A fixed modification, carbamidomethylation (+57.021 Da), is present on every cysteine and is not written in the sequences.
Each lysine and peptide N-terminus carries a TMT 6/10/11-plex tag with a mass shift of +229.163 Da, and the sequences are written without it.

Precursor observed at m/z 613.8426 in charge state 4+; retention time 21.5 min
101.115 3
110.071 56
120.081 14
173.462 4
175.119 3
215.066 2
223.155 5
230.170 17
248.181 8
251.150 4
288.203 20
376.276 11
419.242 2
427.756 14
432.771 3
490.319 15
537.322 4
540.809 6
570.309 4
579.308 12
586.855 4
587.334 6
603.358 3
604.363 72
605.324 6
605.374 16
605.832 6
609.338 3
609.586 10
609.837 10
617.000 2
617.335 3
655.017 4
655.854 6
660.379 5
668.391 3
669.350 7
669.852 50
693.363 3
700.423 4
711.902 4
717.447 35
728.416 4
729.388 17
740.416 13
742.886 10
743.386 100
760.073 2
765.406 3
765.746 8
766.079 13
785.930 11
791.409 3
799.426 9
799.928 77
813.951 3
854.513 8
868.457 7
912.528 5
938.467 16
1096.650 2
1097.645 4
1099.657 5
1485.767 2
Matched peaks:
- 743.386: b8^2+
- 799.928: b9^2+
- 604.363: y3
- 110.071: immonium H
- 669.852: b7^2+
- 717.447: y4
- 230.170: cleaved tag
- 490.319: y2
- 427.756: y5^2+
- 120.081: immonium F
- 579.308: b10^3+
- 376.276: y1
- 609.586: precursor-NH3^4+
- 609.837: precursor-NH3^4+ 13C
- 742.886: y10-NH3^2+
- 854.513: y5
- 868.457: b10^2+
- 587.334: y3-NH3
- 605.324: b6^2+
- 540.809: b5^2+
- 223.155: internal IH-CO
- 251.150: internal IH
- 700.423: y4-NH3
- 655.017: b12^3+
- 617.335: b11^3+ 13C
- 791.409: b9-NH3^2+
- 609.338: precursor-H2O^4+
- 432.771: b3^2+
- 617.000: b11^3+
- 419.242: y5-NH3^2+
- 1485.767: b8
Top hit: NYKSEEEFIHINNK - very high
Modified residues: only the fixed ones
Chemical formula: C102[13C]12H177N24[15N]3O32
Monoisotopic mass: 2451.3367 Da
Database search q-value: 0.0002
Precursor neutral mass: 2451.341 Da
Stretches of unproven order: N1-K3, S4-E5

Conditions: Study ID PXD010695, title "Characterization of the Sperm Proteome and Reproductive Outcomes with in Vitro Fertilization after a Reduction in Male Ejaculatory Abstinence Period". The material is from Homo sapiens. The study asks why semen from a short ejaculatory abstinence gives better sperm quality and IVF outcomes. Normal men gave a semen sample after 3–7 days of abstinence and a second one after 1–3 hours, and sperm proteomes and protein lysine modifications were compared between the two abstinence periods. The sample: material: sperm from semen; clinical group: normal. The proteins had been digested by trypsin. Acquisition: HCD on Orbitrap Fusion.